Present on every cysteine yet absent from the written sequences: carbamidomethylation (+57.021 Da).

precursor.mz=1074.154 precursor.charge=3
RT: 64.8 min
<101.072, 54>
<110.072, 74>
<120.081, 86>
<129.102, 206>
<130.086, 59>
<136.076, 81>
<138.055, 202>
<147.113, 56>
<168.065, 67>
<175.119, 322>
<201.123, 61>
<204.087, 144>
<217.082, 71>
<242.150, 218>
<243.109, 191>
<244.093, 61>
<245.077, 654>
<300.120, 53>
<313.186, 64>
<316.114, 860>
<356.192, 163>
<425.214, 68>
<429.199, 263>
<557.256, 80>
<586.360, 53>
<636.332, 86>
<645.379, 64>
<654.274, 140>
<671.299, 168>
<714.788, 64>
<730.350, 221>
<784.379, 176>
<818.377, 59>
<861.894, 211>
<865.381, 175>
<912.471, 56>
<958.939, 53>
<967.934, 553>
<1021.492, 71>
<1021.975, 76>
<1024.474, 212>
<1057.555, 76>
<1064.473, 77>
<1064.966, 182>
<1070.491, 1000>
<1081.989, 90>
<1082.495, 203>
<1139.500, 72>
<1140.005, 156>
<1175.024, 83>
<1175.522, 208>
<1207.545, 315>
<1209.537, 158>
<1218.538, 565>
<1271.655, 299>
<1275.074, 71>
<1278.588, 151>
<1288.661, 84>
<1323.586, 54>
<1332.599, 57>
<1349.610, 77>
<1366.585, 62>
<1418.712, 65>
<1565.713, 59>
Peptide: DEALQNISADDLPDSASQAAHPQDSAFSYR via the M+1 peak 0.90
Elemental formula: C135H203N39O53; Theoretical neutral mass: 3218.4388 Da; Bonds covered: 20 of 29; Organism: Homo sapiens; Order not fixed by the main ion series: D1-E2, P13-D14, A16-Q18, P22-D24, S25-F27, S28-Y29
What each peak is: 175.119 = y1; 425.214 = y3; 730.350 = y6; 1070.491 = y9; 1207.545 = y10; 1278.588 = y11; 1349.610 = y12; 818.377 = y15(2+); 861.894 = y16(2+); 967.934 = y18(2+); 1024.474 = y19(2+); 1081.989 = y20(2+); 1139.500 = y21(2+); 1175.024 = y22(2+); 1218.538 = y23(2+); 1275.074 = y24(2+); 245.077 = b2; 316.114 = b3; 429.199 = b4; 557.256 = b5; 671.299 = b6; 784.379 = b7; 1332.599 = y12-NH3; 958.939 = y18-H2O(2+); 1209.537 = y23-H2O(2+); 1323.586 = y25-NH3(2+); 654.274 = b6-NH3; 217.082 = a2; 201.123 = internal IS; 242.150 = internal LQ; 243.109 = internal QN; 244.093 = internal QD; 300.120 = internal PDS; 313.186 = internal ALQ; 356.192 = internal LQN; 101.072 = Q immonium; 110.072 = H immonium; 120.081 = F immonium; 136.076 = Y immonium; 1082.495 = y20(2+) iso1; 1140.005 = y21(2+) iso1; 1175.522 = y22(2+) iso1

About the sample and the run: The sample analysed here came from Homo sapiens. The digestion used trypsin. Ion dissociation was performed by HCD.